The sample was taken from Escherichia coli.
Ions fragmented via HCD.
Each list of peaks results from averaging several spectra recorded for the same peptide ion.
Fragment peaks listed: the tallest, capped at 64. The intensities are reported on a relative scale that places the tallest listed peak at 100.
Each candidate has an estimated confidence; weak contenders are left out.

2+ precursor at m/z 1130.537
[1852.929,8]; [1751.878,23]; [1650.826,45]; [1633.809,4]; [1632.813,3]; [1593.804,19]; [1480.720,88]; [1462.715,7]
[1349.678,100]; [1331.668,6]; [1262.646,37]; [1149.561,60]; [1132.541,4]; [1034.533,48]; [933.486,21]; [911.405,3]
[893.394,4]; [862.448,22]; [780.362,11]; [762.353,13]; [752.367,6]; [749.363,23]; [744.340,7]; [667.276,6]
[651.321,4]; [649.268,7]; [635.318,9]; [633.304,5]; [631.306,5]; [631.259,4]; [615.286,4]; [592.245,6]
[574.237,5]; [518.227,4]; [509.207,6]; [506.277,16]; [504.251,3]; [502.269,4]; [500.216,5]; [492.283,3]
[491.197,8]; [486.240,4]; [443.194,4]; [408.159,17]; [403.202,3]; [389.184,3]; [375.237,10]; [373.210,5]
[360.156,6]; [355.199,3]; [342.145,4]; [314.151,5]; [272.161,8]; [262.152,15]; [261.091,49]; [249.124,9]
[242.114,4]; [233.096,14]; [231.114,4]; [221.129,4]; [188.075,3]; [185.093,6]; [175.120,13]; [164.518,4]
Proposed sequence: MEFTTGLMSLDTALNEMLSR
Confidence: 99%
Lower-ranked matches: none found
Modifications: none | Elemental formula: C95H158N24O33S3 | Calculated mass: 2259.0585 Da | Cleavages seen: 18 of 19 | From protein: Molybdopterin molybdenumtransferase (moeA, P12281) | Protein positions: 1-20 | Order not shown by the fragments: M1-E2
Ion assignments:
[1852.929,8] <y17>; [1751.878,23] <y16>; [1650.826,45] <y15>; [1633.809,4] <y15-17>; [1632.813,3] <y15-18>; [1593.804,19] <y14>; [1480.720,88] <y13>; [1462.715,7] <y13-18>
[1349.678,100] <y12>; [1331.668,6] <y12-18>; [1262.646,37] <y11>; [1149.561,60] <y10>; [1132.541,4] <y10-17>; [1034.533,48] <y9>; [933.486,21] <y8>; [911.405,3] <b8>
[893.394,4] <b8-18>; [862.448,22] <y7>; [780.362,11] <b7>; [762.353,13] <b7-18>; [752.367,6] <a7>; [749.363,23] <y6>; [744.340,7] <?>; [667.276,6] <b6>
[651.321,4] <?>; [649.268,7] <b6-18>; [635.318,9] <y5>; [633.304,5] <?>; [631.306,5] <?>; [631.259,4] <?>; [615.286,4] <?>; [592.245,6] <b5-18>
[574.237,5] <?>; [518.227,4] <?>; [509.207,6] <b4>; [506.277,16] <y4>; [504.251,3] <?>; [502.269,4] <?>; [500.216,5] <?>; [492.283,3] <?>
[491.197,8] <b4-18>; [486.240,4] <?>; [443.194,4] <?>; [408.159,17] <b3>; [403.202,3] <int(TGLM)>; [389.184,3] <int(GLMS)>; [375.237,10] <y3>; [373.210,5] <int(TTGL)>
[360.156,6] <?>; [355.199,3] <?>; [342.145,4] <?>; [314.151,5] <?>; [272.161,8] <int(TGL)>; [262.152,15] <y2>; [261.091,49] <b2>; [249.124,9] <int(FT)>
[242.114,4] <?>; [233.096,14] <a2>; [231.114,4] <int(FT-18)>; [221.129,4] <int(FT-28)>; [188.075,3] <?>; [185.093,6] <?>; [175.120,13] <y1>; [164.518,4] <?>